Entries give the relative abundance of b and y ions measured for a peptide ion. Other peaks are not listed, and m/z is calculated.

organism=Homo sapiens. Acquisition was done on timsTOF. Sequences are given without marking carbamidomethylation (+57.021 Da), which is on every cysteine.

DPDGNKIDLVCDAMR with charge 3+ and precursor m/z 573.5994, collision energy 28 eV
```
> (328.114 0.15) (b3)
> (377.197 0.19) (y3)
> (428.196 0.26) (b8^2)
> (484.738 0.11) (b9^2)
> (492.223 0.16) (y4)
> (499.178 0.18) (b5)
> (534.272 0.40) (b10^2)
> (614.287 0.33) (b11^2)
> (627.273 0.21) (b6)
> (652.254 1.00) (y5)
> (667.831 0.28) (y11^2)
> (696.342 0.26) (y12^2)
> (740.357 0.13) (b7)
> (751.323 0.15) (y6)
> (753.856 0.26) (y13^2)
> (802.382 0.14) (y14^2)
> (855.384 0.24) (b8)
> (864.407 0.14) (y7)
> (968.468 0.18) (b9)
> (979.434 0.10) (y8)
> (1067.537 0.09) (b10)
> (1092.518 0.15) (y9)
> (1342.594 0.16) (b12)
```

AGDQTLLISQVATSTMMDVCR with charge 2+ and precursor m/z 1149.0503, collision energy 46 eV
```
> (549.245 0.63) (y4)
> (586.283 0.66) (b6)
> (680.285 0.52) (y5)
> (699.367 0.33) (b7)
> (811.326 0.51) (y6)
> (812.451 0.73) (b8)
> (912.374 0.43) (y7)
> (999.406 0.38) (y8)
> (1027.542 0.38) (b10)
> (1126.610 1.00) (b11)
> (1270.559 0.76) (y11)
> (1298.695 0.38) (b13)
> (1385.727 0.27) (b14)
> (1485.649 0.31) (y13)
> (1598.734 0.40) (y14)
```

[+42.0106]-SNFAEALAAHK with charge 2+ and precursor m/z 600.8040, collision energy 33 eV
```
> (244.093 0.51) (b2)
> (284.172 0.42) (y2)
> (355.209 0.42) (y3)
> (391.161 0.66) (b3)
> (426.246 0.39) (y4)
> (462.198 0.72) (b4)
> (539.330 0.36) (y5)
> (591.241 0.78) (b5)
> (610.367 0.79) (y6)
> (662.278 0.41) (b6)
> (739.410 1.00) (y7)
> (775.362 0.85) (b7)
> (810.447 0.48) (y8)
> (846.399 0.30) (b8)
> (957.515 0.67) (y9)
```

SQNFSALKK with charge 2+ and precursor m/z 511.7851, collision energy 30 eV
```
> (216.098 0.32) (b2)
> (275.208 0.24) (y2)
> (330.141 0.28) (b3)
> (388.292 0.18) (y3)
> (459.329 0.10) (y4)
> (477.209 0.14) (b4)
> (546.361 1.00) (y5)
> (635.278 0.27) (b6)
> (693.429 0.33) (y6)
> (748.362 0.32) (b7)
> (807.472 0.86) (y7)
> (876.457 0.25) (b8)
> (935.531 0.15) (y8)
```

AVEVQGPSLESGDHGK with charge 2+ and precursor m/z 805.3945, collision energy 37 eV
```
> (204.134 0.48) (y2)
> (300.155 1.00) (b3)
> (341.193 0.27) (y3)
> (399.224 0.21) (b4)
> (527.282 0.35) (b5)
> (584.304 0.23) (b6)
> (600.274 0.17) (y6)
> (729.316 0.34) (y7)
> (842.400 0.17) (y8)
> (881.473 0.18) (b9)
> (929.432 0.32) (y9)
> (1010.515 0.09) (b10)
> (1026.485 0.11) (y10)
> (1083.506 0.48) (y11)
> (1211.565 0.20) (y12)
> (1439.676 0.16) (y14)
```

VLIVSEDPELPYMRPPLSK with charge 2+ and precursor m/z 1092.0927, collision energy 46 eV
```
> (541.334 0.44) (y5)
> (641.387 1.00) (b6)
> (697.436 0.30) (y6)
> (756.414 0.37) (b7)
> (982.509 0.77) (b9)
> (1088.592 0.26) (y9)
> (1095.593 0.18) (b10)
> (1427.771 0.50) (y12)
> (1486.750 0.62) (b13)
```

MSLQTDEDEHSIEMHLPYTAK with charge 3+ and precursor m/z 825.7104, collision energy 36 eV
```
> (545.273 1.00) (y9^2)
> (579.314 0.53) (y5)
> (823.837 0.64) (b14^2)
> (957.931 0.51) (y16^2)
> (1008.454 0.23) (y17^2)
> (1172.542 0.47) (y20^2)
```

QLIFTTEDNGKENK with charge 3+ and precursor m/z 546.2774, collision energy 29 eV
```
> (345.182 0.43) (y6^2)
> (355.234 0.49) (b3)
> (402.696 0.58) (y7^2)
> (467.217 1.00) (y8^2)
> (517.741 0.45) (y9^2)
> (518.293 0.25) (y4)
> (568.265 0.62) (y10^2)
> (575.315 0.51) (y5)
> (603.350 0.40) (b5)
> (641.799 0.58) (y11^2)
> (689.358 0.18) (y6)
> (698.341 0.21) (y12^2)
> (754.883 0.61) (y13^2)
> (804.385 0.25) (y7)
> (933.427 0.33) (y8)
> (1034.475 0.30) (y9)
> (1119.532 0.34) (b10)
> (1135.523 0.45) (y10)
> (1282.591 0.33) (y11)
```